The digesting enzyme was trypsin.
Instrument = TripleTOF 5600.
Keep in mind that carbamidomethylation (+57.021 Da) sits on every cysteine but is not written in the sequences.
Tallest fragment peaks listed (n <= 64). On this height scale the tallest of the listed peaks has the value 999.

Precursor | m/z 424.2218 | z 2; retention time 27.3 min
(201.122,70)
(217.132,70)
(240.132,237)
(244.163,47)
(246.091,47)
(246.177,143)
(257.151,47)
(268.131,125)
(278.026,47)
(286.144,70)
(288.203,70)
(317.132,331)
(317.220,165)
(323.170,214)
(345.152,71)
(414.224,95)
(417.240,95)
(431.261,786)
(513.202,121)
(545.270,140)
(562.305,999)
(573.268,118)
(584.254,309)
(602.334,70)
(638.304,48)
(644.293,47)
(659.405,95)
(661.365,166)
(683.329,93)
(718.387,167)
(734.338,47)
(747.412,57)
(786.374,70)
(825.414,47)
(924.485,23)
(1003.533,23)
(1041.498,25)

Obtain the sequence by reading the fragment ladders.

Since the precursor at m/z 424.2218 has charge 2+, its neutral mass is 846.429 Da.

With water plus a proton (19.018) as the starting point, the y ladder from the C-terminus reads:
y2 246.177: +227.159 = perhaps K + V (order unknown)
y3 317.220: +71.043 = A
y4 431.261: +114.041 = N
y5 562.305: +131.044 = M
y6 661.365: +99.060 = V
y7 718.387: +57.022 = G
From the final y ion to the full peptide (MH+): 129.05 = E

Partial sequence: EGVMNA[gap 227.159].

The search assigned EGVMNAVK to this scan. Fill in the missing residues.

VK accounts for the 227.159 gap (calc. 227.163).
Total: 846.427 Da calculated, 846.429 Da from the precursor.

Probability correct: 99%
Fragment matches: internal MN = 246.091, y2 = 246.177, b3-H2O = 268.131, b3 = 286.144, y3 = 317.220, y4 = 431.261, y5-NH3 = 545.270, y5 = 562.305, b6-H2O = 584.254, y6 = 661.365, b7-H2O = 683.329, y7 = 718.387